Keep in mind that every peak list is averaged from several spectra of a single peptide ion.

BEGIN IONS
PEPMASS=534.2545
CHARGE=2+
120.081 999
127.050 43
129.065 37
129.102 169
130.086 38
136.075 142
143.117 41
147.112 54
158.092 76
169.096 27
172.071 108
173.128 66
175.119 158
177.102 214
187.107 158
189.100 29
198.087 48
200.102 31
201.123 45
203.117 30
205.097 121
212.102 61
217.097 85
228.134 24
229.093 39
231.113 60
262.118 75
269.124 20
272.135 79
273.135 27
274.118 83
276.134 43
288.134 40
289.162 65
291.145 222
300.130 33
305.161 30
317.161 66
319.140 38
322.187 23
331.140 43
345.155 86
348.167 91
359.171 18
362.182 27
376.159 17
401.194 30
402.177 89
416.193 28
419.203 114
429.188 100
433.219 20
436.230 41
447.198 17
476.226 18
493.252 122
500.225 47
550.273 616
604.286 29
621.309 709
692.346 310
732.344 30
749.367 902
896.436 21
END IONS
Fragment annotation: immonium F at 120.081 | y9 at 749.367 | y7 at 621.309 | y6 at 550.273 | y8 at 692.346 | a4 at 291.145 | internal GF-28 at 177.102 | y1 at 175.119 | y5 at 493.252 | internal GF at 205.097 | y4-17 at 419.203 | b3 at 172.071 | b6-18 at 429.188 | a5 at 348.167 | y3-17 at 272.135 | y1-17 at 158.092 | internal GGF at 262.118 | y3 at 289.162 | b7-18 at 500.225 | internal FGA at 276.134 | y4 at 436.230 | b4 at 319.140 | internal GA at 129.065 | internal GAA at 200.102 | y9-17 at 732.344 | y7-17 at 604.286 | y3-17 M+1 at 273.135 | y10 at 896.436 | y5-17 at 476.226 | b5 at 376.159 | b6 at 447.198
Possible sequences:
- GGGFGAAGGFGGR [0.99]
Mods: none; Chemical formula: C46H66N16O14; Calculated mass: 1066.4944 Da; Matched intensity: 75%; Source protein: Keratin, type II cytoskeletal 2 epidermal (KRT2, P35908); Location: 80-92; Stretches of unproven order: none

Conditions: Source organism: Homo sapiens. Fragmentation was done with HCD.